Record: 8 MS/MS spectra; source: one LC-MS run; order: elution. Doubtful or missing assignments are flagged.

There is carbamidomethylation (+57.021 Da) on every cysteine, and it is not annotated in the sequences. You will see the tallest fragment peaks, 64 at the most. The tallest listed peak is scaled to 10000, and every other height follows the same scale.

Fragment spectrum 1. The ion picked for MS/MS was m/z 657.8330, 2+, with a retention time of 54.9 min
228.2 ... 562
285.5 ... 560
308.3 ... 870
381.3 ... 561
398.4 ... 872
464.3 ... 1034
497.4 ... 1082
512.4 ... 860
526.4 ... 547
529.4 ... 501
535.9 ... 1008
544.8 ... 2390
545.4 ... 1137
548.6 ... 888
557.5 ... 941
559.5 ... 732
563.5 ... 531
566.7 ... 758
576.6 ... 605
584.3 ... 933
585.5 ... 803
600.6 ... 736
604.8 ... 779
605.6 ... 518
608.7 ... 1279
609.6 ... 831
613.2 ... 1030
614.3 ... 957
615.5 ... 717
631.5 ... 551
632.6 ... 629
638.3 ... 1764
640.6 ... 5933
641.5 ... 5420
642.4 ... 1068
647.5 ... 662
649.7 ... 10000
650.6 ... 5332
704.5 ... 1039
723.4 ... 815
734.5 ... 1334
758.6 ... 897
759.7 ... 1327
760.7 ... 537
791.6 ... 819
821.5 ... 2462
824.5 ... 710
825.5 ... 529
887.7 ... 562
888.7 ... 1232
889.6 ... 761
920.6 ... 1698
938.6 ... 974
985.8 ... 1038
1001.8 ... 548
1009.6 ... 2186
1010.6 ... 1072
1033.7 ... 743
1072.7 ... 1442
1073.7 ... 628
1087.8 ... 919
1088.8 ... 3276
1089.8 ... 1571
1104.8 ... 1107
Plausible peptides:
#1 SRSYTPEYRR (confidence 65%)
#2 none of these (confidence 35%)
Neutral mass: 1313.651 Da
Ions assigned:
649.7 precursor-NH3++
821.5 y6 or b7

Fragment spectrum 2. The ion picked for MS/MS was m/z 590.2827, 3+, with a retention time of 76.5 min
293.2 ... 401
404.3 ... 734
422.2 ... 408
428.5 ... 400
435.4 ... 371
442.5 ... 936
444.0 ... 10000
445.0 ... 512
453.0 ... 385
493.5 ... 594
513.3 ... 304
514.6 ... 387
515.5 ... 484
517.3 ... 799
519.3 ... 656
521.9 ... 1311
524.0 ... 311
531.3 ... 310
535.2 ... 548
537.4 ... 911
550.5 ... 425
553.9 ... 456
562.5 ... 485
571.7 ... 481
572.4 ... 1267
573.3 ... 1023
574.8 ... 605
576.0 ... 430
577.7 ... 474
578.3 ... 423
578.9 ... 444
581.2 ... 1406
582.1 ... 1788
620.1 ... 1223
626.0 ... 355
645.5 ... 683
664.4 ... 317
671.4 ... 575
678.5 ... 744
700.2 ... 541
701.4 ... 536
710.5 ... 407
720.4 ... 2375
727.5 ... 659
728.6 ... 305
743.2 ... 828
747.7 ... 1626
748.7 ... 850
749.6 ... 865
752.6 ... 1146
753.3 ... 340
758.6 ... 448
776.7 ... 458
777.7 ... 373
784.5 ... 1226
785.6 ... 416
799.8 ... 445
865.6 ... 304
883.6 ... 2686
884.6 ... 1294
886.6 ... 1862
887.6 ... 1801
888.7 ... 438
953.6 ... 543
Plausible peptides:
#1 ELQCPVGVPCQQTPR (confidence 80%)
#2 none of these (confidence 20%)
Neutral mass: 1767.826 Da
Ions assigned:
442.5 b8++
444.0 y7++
493.5 y8++
521.9 y9++
531.3 b4
620.1 y11++
727.5 b6
728.6 b6 isotope
749.6 b13++
784.5 b7
785.6 b7 isotope
883.6 b8
884.6 b8 isotope
886.6 y7

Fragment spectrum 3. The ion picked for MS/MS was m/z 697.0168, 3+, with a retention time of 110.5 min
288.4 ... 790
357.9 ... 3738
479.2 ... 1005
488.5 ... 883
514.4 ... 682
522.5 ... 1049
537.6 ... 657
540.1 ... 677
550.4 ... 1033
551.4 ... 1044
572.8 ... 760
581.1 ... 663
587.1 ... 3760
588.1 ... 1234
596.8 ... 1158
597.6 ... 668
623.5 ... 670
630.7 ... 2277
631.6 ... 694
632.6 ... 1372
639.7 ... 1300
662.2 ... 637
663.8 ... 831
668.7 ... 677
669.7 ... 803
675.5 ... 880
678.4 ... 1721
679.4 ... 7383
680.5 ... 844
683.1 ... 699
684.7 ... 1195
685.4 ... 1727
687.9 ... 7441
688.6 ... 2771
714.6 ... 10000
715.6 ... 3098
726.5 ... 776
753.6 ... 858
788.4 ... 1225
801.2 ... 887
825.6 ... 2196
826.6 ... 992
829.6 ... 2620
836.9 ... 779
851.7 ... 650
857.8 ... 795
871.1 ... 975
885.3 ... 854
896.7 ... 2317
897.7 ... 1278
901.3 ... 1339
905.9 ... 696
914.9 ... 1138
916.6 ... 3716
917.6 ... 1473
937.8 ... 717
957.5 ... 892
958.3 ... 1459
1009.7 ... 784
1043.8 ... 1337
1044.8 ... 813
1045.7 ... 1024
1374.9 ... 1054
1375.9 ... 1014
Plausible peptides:
#1 MERASSRVGETEELPEIR (confidence 99%)
Monoisotopic mass: 2088.0270 Da | Protein match: Bridge-like lipid transfer protein family member 1 (BLTP1, Q2LD37) | Neutral mass: 2088.029 Da
Ions assigned:
514.4 y4
587.1 y10++
662.2 b6
714.6 y12++
788.4 b14++
885.3 y7
901.3 b16++
914.9 y16++
958.3 b17++

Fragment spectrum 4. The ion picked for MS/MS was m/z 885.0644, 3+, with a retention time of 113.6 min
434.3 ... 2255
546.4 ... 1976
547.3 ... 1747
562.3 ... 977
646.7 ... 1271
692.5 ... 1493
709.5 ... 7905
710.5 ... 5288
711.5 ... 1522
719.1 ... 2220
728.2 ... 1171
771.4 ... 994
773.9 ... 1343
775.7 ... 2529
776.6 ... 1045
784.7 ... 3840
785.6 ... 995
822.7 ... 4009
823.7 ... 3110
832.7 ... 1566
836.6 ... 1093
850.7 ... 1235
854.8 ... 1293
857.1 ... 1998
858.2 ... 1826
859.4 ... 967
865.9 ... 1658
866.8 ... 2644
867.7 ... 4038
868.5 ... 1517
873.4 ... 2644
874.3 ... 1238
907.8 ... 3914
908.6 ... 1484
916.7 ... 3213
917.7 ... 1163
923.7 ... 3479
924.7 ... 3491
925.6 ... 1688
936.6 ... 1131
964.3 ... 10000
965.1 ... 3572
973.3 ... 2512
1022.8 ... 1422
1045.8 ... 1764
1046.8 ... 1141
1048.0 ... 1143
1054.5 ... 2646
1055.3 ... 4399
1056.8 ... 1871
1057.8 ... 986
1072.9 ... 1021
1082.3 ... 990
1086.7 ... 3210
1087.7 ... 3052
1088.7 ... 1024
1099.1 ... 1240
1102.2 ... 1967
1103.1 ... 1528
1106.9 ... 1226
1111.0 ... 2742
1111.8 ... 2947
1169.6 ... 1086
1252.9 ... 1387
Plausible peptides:
#1 DCSQAM(ox)LNGDTTSGLYTIYLNGDK (confidence 90%)
Monoisotopic mass: 2652.1683 Da | Protein match: Tenascin (TNC, P24821) | Neutral mass: 2652.171 Da
Ions assigned:
546.4 y5
562.3 b5
692.5 y6-NH3 or b6-NH3
709.5 y6
719.1 b14-H2O++
728.2 b14++
773.9 y14++
784.7 b15++
822.7 y7
857.1 b16-H2O++
907.8 b17-H2O++ or y17-H2O++
916.7 b17++ or y17++
923.7 y8
936.6 b8
964.3 b18-H2O++ or y18-H2O++
973.3 y18++ or b18++
1054.5 b19++
1082.3 y20++
1086.7 y9
1102.2 b20-H2O++

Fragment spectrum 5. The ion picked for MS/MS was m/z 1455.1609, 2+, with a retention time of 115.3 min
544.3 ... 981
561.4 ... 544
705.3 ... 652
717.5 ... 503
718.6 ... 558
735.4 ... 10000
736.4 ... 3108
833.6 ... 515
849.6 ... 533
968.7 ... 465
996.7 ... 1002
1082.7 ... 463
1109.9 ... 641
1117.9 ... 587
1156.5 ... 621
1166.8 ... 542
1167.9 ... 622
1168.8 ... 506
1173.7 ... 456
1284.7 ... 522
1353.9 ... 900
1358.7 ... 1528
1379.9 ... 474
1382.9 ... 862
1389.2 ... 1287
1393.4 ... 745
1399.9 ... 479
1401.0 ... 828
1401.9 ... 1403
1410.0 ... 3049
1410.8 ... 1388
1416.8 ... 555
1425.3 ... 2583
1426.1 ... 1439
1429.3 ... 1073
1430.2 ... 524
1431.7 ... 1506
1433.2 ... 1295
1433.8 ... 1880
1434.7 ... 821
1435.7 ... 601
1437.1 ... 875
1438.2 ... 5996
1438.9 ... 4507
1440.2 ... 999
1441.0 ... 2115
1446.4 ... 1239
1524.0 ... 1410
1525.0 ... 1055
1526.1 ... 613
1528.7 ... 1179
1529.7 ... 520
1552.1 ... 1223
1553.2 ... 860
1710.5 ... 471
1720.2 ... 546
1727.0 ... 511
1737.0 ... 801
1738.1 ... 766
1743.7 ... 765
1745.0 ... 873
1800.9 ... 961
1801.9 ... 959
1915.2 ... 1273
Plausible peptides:
#1 RLDLTYSFLGSQGIGQCYDSSPCER (confidence 90%)
Monoisotopic mass: 2908.3120 Da | Protein match: Basement membrane-specific heparan sulfate proteoglycan core protein (HSPG2, P98160) | Neutral mass: 2908.307 Da
Ions assigned:
544.3 y4-NH3
561.4 y4
717.5 y6-H2O
735.4 y6
736.4 y6 isotope
833.6 y7-NH3
849.6 b7
968.7 a8
996.7 b8
1109.9 b9
1156.5 y9-NH3
1166.8 b10
1173.7 y9
1284.7 y10-NH3
1353.9 a12
1358.7 y11
1446.4 precursor-H2O++
1524.0 a14
1528.7 y13
1529.7 y13 isotope
1552.1 b14
1553.2 b14 isotope
1737.0 b16
1738.1 b16 isotope
1800.9 y16
1801.9 y16 isotope

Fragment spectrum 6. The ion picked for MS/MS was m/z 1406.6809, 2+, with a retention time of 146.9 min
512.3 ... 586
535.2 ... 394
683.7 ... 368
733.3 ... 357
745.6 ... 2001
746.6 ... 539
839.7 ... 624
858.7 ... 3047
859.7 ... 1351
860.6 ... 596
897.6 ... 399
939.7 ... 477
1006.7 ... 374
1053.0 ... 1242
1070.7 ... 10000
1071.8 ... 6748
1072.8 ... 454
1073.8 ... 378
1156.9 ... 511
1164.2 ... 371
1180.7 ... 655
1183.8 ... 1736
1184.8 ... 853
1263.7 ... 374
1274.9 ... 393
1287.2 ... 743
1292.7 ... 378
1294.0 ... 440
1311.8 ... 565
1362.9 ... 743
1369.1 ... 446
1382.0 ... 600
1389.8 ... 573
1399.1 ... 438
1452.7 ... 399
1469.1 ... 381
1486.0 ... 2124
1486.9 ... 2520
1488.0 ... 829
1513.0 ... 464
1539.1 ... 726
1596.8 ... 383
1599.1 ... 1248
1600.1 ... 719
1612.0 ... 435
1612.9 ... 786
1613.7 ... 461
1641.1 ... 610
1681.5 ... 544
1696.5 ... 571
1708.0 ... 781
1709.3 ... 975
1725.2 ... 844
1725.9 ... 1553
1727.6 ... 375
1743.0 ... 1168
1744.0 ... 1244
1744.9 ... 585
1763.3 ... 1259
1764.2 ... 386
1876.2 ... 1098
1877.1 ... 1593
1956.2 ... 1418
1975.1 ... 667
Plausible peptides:
#1 GFSSTDGDAVNYISSQLPDLPILCSR (confidence 90%)
Monoisotopic mass: 2811.3385 Da | Protein match: PALM2-AKAP2 fusion protein (PALM2AKAP2, Q9Y2D5) | Neutral mass: 2811.347 Da
Ions assigned:
745.6 y6
746.6 y6 isotope
858.7 y7
859.7 y7 isotope
1070.7 y9
1071.8 y9 isotope
1183.8 y10
1184.8 y10 isotope
1311.8 y11
1486.0 y13
1599.1 y14
1600.1 y14 isotope
1612.9 b16-NH3
1725.9 b17-NH3
1743.0 b17
1744.0 b17 isotope
1876.2 y16
1975.1 y17

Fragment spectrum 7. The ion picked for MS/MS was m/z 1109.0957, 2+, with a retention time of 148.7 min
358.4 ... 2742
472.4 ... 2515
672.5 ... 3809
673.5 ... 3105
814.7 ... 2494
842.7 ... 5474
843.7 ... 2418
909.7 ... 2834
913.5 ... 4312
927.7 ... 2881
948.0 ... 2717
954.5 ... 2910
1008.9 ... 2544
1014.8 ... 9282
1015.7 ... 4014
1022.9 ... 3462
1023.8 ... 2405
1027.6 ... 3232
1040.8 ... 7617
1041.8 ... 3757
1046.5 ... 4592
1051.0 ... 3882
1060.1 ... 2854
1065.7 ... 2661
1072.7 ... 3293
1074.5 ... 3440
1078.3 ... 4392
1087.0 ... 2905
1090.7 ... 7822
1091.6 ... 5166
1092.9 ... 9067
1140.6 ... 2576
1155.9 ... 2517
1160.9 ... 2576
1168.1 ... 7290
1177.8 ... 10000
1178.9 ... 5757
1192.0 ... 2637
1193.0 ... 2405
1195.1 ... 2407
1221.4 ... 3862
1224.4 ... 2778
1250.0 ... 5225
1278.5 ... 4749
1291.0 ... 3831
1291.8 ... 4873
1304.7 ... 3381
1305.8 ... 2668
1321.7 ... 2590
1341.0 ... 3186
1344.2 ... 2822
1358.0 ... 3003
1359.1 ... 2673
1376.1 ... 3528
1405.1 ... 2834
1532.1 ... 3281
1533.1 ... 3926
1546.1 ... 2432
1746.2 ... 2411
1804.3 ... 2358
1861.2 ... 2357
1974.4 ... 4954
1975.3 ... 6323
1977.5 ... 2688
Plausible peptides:
#1 KEDVISTLQYLNLINYYK (confidence 90%)
Monoisotopic mass: 2216.1729 Da | Protein match: Histone acetyltransferase KAT5 (KAT5, Q92993) | Neutral mass: 2216.177 Da
Ions assigned:
472.4 b4
672.5 b6
909.7 y7-H2O
927.7 y7
1014.8 b9
1015.7 b9 isotope
1040.8 y8
1041.8 y8 isotope
1177.8 b10
1178.9 b10 isotope
1291.0 b11
1405.1 b12
1546.1 y12
1746.2 y14

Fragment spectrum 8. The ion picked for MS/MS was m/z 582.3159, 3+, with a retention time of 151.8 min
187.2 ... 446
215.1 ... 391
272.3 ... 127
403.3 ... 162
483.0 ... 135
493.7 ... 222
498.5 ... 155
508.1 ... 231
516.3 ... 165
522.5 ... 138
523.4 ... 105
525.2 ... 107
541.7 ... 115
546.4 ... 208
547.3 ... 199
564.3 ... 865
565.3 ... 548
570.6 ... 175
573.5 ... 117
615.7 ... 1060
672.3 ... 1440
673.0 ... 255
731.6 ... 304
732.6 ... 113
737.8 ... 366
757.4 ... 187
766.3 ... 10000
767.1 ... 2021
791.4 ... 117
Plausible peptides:
#1 DVGMIFHTIEQLTLK (confidence 90%)
Monoisotopic mass: 1743.9229 Da | Protein match: Rho guanine nucleotide exchange factor 11 (ARHGEF11, O15085) | Neutral mass: 1743.926 Da
Ions assigned:
187.2 a2
215.1 b2
508.1 b9++
615.7 y10++
672.3 y11++
731.6 y6
732.6 y6 isotope
737.8 y12++
766.3 y13++

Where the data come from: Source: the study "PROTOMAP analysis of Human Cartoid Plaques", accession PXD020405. The sample was obtained from Homo sapiens. The sample was digested using trypsin. Fragment ions were generated by CID. Fragment tolerance: 0.5 m/z.